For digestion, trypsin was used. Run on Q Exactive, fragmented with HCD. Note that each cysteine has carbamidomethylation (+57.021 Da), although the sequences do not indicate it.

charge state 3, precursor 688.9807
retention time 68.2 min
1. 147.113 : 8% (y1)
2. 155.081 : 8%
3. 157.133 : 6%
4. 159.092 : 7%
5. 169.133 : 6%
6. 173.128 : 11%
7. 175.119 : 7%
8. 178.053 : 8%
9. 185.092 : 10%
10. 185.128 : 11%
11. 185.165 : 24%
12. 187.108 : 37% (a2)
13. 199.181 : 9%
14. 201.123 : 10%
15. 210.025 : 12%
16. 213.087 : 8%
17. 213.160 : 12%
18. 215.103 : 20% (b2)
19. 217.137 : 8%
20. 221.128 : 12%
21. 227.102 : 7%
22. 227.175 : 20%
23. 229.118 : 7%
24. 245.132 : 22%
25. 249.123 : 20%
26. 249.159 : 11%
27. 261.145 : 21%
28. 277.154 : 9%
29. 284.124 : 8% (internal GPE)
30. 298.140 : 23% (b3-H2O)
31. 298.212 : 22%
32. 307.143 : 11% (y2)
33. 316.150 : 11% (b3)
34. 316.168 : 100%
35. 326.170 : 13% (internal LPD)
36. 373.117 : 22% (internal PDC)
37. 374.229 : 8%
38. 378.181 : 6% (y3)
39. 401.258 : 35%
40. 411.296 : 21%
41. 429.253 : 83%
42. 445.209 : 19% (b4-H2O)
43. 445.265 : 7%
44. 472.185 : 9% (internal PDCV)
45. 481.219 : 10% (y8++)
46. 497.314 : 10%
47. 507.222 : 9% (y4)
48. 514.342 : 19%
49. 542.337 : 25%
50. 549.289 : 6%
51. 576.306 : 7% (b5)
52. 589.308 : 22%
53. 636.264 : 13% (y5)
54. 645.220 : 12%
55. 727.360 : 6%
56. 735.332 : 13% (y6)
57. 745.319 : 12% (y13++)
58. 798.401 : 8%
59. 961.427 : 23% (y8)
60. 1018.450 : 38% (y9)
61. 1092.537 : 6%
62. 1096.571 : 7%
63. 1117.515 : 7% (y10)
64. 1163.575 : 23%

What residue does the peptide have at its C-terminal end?
The residue is lysine (K).

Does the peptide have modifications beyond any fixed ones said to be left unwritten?
None.

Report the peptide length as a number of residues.
Peptide length = 18 residues.

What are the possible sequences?
DVTFLPDCVGPEVEEACK
Conf.: 0.99
Also possible: none

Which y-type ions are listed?
y1, y2, y3, y4, y5, y6, y8, y9, y10 and y13.

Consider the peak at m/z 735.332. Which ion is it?
At m/z 735.332 the ion is y6, which denotes the last 6 residues (VEEACK), charge 1+.

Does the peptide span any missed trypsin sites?
No site was missed.